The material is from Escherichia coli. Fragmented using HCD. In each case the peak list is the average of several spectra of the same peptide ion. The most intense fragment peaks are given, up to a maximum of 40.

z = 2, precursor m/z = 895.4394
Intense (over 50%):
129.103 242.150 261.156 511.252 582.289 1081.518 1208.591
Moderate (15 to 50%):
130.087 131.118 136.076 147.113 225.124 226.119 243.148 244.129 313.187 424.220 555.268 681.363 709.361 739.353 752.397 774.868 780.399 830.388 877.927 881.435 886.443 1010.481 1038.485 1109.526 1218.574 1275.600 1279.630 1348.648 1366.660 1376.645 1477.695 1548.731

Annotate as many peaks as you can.
- 129.103: y1-H2O
- 130.087: y1-NH3
- 136.076: imm. Y
- 147.113: y1
- 225.124: b2-NH3
- 242.150: b2
- 243.148: y2-H2O
- 244.129: y2-NH3
- 261.156: y2
- 313.187: b3
- 424.220: y3
- 511.252: y4
- 555.268: b11++
- 582.289: y5
- 681.363: y6
- 709.361: b7
- 739.353: y14++
- 752.397: y7
- 774.868: y15++
- 780.399: b8
- 830.388: y16-NH3++
- 881.435: y8
- 886.443: p-H2O++
- 1010.481: y9
- 1038.485: b10
- 1081.518: y10
- 1109.526: b11
- 1208.591: b12
- 1218.574: y11
- 1275.600: y12
- 1279.630: b13
- 1348.648: b14-H2O
- 1366.660: b14
- 1376.645: y13
- 1477.695: y14
- 1548.731: y15

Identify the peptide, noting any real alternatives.
LQATTGHAEEAVASYNK 99%

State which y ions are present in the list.
y1, y2, y3, y4, y5, y6, y7, y8, y9, y10, y11, y12, y13, y14 and y15.